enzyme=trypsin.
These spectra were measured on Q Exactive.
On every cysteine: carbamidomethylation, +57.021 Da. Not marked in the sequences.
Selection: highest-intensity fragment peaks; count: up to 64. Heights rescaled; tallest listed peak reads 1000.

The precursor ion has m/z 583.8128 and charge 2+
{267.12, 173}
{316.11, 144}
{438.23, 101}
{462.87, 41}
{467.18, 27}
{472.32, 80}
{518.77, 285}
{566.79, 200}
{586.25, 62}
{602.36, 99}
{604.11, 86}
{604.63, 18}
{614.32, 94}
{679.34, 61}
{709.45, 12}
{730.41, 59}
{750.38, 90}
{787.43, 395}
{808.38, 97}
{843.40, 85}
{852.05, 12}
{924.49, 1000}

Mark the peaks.
924.49 → y8
787.43 → y7
316.11 → int. GEE
808.38 → b7
472.32 → y4
730.41 → y6

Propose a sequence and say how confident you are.
LEHGEELLAR (0.99)

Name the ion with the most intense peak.
At m/z 924.49: y8, corresponding to the last 8 residues (HGEELLAR), charge 1+.

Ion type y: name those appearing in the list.
y4, y6, y7 and y8.

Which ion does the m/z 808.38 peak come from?
m/z 808.38 is identified as b7, representing the first 7 residues (LEHGEEL), charge 1+.

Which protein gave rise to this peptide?
NADH dehydrogenase [ubiquinone] 1 beta subcomplex subunit 9 (CHLRE_11g467668v5, Q6UKY8), residues 63 to 72.